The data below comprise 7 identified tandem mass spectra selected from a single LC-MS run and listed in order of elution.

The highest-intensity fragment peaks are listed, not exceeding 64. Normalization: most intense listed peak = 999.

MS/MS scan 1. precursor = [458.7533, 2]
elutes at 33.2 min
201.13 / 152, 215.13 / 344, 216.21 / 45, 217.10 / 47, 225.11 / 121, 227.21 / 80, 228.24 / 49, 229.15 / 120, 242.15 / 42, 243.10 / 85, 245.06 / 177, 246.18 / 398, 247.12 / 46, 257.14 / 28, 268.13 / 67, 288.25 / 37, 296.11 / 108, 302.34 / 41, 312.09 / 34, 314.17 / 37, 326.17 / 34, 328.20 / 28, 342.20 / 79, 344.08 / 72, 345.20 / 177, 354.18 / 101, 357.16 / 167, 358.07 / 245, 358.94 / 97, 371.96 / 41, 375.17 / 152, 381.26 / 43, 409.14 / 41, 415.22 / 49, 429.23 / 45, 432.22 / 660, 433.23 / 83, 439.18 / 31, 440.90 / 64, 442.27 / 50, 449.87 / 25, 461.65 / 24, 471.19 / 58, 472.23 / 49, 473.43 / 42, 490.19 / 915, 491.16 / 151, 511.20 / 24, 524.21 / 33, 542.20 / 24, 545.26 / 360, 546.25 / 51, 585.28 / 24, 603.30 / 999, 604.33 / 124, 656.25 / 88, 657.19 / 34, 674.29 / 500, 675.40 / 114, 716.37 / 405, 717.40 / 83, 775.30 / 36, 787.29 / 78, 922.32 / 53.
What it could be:
1. EALLDEVK, 99%
Mass error: +0.8 ppm
Neutral mass: 915.492 Da
Peaks accounted for: 246.18 (y2) | 375.17 (y3) | 490.19 (y4) | 603.30 (y5) | 716.37 (y6) | 201.13 (b2) | 314.17 (b3) | 542.20 (b5) | 229.15 (y2-NH3) | 357.16 (y3-H2O) | 358.07 (y3-NH3) | 585.28 (y5-H2O) | 296.11 (b3-H2O) | 409.14 (b4-H2O) | 524.21 (b5-H2O) | 491.16 (y4 iso1) | 604.33 (y5 iso1) | 717.40 (y6 iso1)

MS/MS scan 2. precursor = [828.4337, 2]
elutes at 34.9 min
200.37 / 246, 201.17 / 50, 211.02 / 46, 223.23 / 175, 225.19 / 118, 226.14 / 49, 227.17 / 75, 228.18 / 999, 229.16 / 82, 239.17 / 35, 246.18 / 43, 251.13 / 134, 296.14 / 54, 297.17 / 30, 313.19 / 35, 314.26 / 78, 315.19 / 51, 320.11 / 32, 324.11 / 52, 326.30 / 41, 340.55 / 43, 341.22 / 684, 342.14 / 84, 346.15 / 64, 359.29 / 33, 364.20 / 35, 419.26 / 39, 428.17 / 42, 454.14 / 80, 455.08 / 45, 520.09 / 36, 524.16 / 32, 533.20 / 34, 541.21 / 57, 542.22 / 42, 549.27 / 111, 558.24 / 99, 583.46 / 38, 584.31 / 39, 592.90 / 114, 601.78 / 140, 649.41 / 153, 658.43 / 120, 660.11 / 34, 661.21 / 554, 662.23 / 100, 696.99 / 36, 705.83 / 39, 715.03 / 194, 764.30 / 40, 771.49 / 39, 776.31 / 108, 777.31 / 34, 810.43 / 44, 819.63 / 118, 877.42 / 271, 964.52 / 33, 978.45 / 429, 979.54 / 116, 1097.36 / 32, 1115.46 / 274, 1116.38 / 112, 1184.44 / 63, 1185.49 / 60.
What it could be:
1. NIIISHTTDGANMLR, 99%
Mass error: +4.1 ppm
Neutral mass: 1654.853 Da
Peaks accounted for: 419.26 (y3) | 533.20 (y4) | 661.21 (y6) | 776.31 (y7) | 877.42 (y8) | 978.45 (y9) | 1115.46 (y10) | 558.24 (y10^2) | 601.78 (y11^2) | 658.43 (y12^2) | 715.03 (y13^2) | 771.49 (y14^2) | 228.18 (b2) | 341.22 (b3) | 454.14 (b4) | 541.21 (b5) | 549.27 (y10-H2O^2) | 1184.44 (y11-H2O) | 592.90 (y11-H2O^2) | 649.41 (y12-H2O^2) | 211.02 (b2-NH3) | 324.11 (b3-NH3) | 313.19 (a3) | 819.63 (prec-H2O^2) | 662.23 (y6 iso1) | 777.31 (y7 iso1) | 979.54 (y9 iso1) | 1116.38 (y10 iso1)

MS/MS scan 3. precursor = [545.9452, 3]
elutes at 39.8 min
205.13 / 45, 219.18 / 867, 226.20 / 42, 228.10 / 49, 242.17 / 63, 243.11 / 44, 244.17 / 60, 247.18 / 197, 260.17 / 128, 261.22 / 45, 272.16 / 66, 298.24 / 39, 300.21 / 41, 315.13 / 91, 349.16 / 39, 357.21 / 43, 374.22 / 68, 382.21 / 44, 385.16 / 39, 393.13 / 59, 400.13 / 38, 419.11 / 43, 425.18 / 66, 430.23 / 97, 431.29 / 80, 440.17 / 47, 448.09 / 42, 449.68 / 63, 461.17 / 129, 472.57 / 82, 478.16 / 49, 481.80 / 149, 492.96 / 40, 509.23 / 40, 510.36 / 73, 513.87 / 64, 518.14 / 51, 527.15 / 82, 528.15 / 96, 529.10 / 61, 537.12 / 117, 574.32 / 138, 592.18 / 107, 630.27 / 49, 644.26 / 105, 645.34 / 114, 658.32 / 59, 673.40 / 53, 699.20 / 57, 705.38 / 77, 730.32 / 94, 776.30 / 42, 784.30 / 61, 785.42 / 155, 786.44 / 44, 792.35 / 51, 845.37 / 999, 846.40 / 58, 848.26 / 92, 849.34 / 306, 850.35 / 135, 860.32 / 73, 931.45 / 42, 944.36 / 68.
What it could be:
1. ARVISMSDAINEAMK, 99%
Mass error: +1.1 ppm
Neutral mass: 1634.814 Da
Peaks accounted for: 349.16 (y3) | 478.16 (y4) | 592.18 (y5) | 705.38 (y6) | 776.30 (y7) | 228.10 (b2) | 440.17 (b4) | 527.15 (b5) | 658.32 (b6) | 860.32 (b8) | 931.45 (b9) | 644.26 (b12^2) | 260.17 (y2-H2O) | 461.17 (y4-NH3) | 574.32 (y5-H2O) | 509.23 (b5-H2O)

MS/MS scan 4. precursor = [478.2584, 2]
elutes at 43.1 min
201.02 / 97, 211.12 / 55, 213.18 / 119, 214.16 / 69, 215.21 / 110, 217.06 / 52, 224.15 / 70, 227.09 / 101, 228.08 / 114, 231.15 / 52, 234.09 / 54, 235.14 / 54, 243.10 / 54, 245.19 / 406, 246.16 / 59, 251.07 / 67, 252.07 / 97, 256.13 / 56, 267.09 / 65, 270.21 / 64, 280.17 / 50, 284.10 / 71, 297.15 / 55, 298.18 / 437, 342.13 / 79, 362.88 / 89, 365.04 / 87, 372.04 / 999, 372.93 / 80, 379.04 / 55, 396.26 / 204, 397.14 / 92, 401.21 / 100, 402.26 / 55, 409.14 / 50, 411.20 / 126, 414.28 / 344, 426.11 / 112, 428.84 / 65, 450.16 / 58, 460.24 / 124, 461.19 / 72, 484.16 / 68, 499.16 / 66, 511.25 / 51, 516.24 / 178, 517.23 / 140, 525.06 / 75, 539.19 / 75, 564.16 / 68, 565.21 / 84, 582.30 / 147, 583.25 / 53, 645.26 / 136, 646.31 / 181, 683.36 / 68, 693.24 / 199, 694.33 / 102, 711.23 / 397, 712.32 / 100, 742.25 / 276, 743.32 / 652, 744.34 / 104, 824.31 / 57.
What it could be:
1. QVGEPAELI, 99%
Mass error: +0.0 ppm
Neutral mass: 954.502 Da
Peaks accounted for: 245.19 (y2) | 228.08 (b2) | 414.28 (b4) | 511.25 (b5) | 582.30 (b6) | 711.23 (b7) | 824.31 (b8) | 227.09 (y2-H2O) | 211.12 (b2-NH3) | 267.09 (b3-H2O) | 396.26 (b4-H2O) | 565.21 (b6-NH3) | 693.24 (b7-H2O) | 683.36 (a7) | 583.25 (b6 iso1) | 712.32 (b7 iso1)

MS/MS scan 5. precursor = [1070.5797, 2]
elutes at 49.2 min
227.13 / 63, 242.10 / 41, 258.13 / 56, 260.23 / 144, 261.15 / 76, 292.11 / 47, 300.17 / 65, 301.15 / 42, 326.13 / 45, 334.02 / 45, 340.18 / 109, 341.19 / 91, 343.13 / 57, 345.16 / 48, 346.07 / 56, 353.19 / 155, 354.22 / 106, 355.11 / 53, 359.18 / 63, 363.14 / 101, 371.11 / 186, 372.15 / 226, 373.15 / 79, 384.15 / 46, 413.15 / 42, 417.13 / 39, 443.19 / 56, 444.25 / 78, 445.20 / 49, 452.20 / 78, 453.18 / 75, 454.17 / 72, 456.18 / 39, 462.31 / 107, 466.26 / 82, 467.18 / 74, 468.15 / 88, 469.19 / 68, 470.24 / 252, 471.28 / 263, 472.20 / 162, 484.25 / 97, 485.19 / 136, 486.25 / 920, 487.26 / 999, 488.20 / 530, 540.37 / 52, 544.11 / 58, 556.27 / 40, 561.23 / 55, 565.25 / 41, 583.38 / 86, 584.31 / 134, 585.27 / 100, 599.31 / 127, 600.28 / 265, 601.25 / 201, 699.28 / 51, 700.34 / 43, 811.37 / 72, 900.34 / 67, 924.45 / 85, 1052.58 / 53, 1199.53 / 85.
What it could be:
1. QYAVVLPAVPDTNVWKPDK, 90%
Mass error: +3.9 ppm
Neutral mass: 2139.145 Da
Peaks accounted for: 359.18 (y3) | 487.26 (y4) | 1199.53 (y10) | 600.28 (y10^2) | 292.11 (b2) | 363.14 (b3) | 462.31 (b4) | 561.23 (b5) | 470.24 (y4-NH3) | 345.16 (b3-H2O) | 346.07 (b3-NH3) | 444.25 (b4-H2O) | 544.11 (b5-NH3) | 924.45 (b9-NH3)

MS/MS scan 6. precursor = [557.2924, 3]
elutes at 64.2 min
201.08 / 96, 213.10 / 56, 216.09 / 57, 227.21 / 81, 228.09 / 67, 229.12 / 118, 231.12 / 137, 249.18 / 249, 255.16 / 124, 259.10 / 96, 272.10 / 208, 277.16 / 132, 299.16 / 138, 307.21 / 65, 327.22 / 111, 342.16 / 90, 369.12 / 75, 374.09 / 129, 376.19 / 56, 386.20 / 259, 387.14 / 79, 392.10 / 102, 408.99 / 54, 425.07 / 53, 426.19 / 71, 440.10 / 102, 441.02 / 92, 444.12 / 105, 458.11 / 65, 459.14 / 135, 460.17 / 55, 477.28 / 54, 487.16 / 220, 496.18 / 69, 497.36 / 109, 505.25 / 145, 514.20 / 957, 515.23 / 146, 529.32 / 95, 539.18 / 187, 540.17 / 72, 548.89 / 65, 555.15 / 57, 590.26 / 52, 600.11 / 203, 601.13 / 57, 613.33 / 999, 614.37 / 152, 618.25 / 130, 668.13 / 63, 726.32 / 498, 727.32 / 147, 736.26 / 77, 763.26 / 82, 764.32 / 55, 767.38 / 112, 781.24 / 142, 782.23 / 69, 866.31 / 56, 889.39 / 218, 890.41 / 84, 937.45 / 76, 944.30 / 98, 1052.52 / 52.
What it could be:
1. EFDLLYYLVQNPR, 99%
Mass error: +2.5 ppm
Neutral mass: 1668.855 Da
Peaks accounted for: 272.10 (y2) | 386.20 (y3) | 514.20 (y4) | 613.33 (y5) | 307.21 (y5^2) | 726.32 (y6) | 889.39 (y7) | 1052.52 (y8) | 277.16 (b2) | 392.10 (b3) | 505.25 (b4) | 618.25 (b5) | 781.24 (b6) | 944.30 (b7) | 529.32 (b8^2) | 369.12 (y3-NH3) | 496.18 (y4-H2O) | 259.10 (b2-H2O) | 374.09 (b3-H2O) | 487.16 (b4-H2O) | 763.26 (b6-H2O) | 590.26 (a5) | 387.14 (y3 iso1) | 515.23 (y4 iso1) | 614.37 (y5 iso1) | 727.32 (y6 iso1) | 782.23 (b6 iso1) | 890.41 (y7 iso1)

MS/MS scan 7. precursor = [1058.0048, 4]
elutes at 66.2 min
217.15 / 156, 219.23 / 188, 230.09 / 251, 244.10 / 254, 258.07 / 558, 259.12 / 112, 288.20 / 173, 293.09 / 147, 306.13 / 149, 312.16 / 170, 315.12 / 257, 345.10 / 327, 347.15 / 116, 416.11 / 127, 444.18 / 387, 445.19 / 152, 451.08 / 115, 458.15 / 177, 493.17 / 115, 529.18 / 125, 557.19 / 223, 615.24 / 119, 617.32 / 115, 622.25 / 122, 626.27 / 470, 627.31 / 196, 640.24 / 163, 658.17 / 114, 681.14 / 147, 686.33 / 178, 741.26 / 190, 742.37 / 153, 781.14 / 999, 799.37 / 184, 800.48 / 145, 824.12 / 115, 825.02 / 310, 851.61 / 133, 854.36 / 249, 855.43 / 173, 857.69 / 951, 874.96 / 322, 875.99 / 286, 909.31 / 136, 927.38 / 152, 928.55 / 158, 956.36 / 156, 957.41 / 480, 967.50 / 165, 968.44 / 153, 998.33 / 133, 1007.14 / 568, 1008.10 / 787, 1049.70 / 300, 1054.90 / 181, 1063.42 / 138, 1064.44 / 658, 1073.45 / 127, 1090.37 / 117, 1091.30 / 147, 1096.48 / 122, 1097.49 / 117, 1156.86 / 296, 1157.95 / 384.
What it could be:
1. AFSYETVEYITDQLPC[+57.0215]WLTYTSPETHEIIDSNLHR, 99%
Mass error: +3.9 ppm
Neutral mass: 4227.990 Da
Peaks accounted for: 312.16 (y2) | 626.27 (y5) | 741.26 (y6) | 854.36 (y7) | 967.50 (y8) | 1096.48 (y9) | 617.32 (y10^2) | 781.14 (y13^2) | 874.96 (y15^2) | 956.36 (y16^2) | 1007.14 (y17^2) | 1063.42 (y18^2) | 1156.86 (y19^2) | 825.02 (y20^3) | 219.23 (b2) | 306.13 (b3) | 927.38 (b8) | 1090.37 (b9) | 451.08 (b4-H2O) | 681.14 (b6-H2O) | 909.31 (b8-H2O) | 627.31 (y5 iso1) | 855.43 (y7 iso1)

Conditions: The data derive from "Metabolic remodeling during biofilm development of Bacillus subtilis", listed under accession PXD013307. The biological material was derived from Bacillus subtilis subsp. subtilis NCIB 3610 = ATCC 6051 = DSM 10. Cell pellets lysed in 6 M guanidine HCl with heating, methanol precipitation, reduction/alkylation (TCEP/CAA) in urea, overnight trypsin digestion, Strata-X desalting; peptides analysed by nanoLC-MS/MS on Orbitrap instruments. Sample details: strain: NCIB 3610; material: pellicle biofilm cells; time: 28 h. The digesting enzyme was trypsin. MS2 fragmentation method: HCD. The fragment scans are low resolution (about ±0.5 m/z).